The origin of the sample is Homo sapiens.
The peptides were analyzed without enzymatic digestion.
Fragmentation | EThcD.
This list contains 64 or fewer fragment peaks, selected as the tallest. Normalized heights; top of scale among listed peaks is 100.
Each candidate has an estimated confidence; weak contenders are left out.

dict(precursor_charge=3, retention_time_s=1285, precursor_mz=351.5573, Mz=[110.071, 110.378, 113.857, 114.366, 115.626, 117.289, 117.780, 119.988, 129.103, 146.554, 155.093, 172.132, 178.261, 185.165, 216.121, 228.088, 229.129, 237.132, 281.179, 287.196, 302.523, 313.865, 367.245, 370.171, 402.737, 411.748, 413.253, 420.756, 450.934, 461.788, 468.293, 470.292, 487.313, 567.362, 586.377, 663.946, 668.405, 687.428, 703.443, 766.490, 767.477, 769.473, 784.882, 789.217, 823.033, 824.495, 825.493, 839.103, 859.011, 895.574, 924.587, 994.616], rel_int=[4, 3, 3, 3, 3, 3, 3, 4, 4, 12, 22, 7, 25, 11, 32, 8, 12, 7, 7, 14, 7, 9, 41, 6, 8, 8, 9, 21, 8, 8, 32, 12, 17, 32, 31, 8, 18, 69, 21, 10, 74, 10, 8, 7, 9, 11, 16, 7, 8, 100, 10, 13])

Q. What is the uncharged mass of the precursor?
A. 1051.650 Da, the result of (m/z minus 1.00728) times 3.

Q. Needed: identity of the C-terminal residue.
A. That is arginine (R).

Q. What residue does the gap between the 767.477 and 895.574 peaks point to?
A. Spacing 128.097 -> lysine (K), residue mass 128.095.

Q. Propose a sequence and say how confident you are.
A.
#1 IVHTVTVKR 99%

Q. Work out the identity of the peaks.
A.
m/z 110.071: imm H
m/z 185.165: a2
m/z 287.196: z2
m/z 313.865: y8 3+
m/z 367.245: c3
m/z 411.748: y7-H2O 2+
m/z 420.756: y7 2+
m/z 468.293: c4
m/z 470.292: y8 2+
m/z 487.313: z4
m/z 567.362: c5
m/z 586.377: z5
m/z 668.405: c6
m/z 687.428: z6
m/z 703.443: y6
m/z 767.477: c7
m/z 824.495: z7
m/z 825.493: z7+H
m/z 895.574: c8